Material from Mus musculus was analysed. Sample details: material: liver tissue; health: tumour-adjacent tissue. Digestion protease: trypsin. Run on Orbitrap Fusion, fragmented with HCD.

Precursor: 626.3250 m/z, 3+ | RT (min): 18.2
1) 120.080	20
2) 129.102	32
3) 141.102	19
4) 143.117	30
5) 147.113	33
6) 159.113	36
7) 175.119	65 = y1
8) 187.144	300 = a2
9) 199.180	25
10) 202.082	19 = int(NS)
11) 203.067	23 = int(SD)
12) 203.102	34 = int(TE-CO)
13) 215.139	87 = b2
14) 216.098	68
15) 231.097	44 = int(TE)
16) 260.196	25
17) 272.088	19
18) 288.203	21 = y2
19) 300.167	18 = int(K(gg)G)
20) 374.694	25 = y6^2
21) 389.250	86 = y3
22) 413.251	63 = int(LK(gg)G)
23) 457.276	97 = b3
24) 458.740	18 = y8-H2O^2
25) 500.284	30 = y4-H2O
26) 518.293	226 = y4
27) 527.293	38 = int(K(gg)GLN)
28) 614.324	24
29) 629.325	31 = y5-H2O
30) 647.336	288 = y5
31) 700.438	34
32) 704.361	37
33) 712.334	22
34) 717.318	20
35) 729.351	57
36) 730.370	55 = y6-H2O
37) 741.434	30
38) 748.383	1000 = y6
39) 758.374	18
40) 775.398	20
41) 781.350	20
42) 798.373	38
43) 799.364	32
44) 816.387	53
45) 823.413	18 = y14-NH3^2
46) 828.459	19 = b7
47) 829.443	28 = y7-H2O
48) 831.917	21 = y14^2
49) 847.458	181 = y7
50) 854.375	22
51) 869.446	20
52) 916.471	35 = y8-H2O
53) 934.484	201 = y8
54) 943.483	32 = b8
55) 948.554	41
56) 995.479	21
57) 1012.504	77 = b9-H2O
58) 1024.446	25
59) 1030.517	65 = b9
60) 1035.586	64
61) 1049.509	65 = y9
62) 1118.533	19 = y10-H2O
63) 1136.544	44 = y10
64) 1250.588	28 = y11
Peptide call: TLK(gg)GLNSDSVTEETLR (firm, 99%)
Elemental formula: C77H133N23O31
Precursor mass error: -0.3 ppm
Protein match: Carbamoyl-phosphate synthase [ammonia], mitochondrial (Cps1, Q8C196)
Location: 890-905
Taxon: Mus musculus
Residues whose order the peaks leave open: T1-L2, G4-L5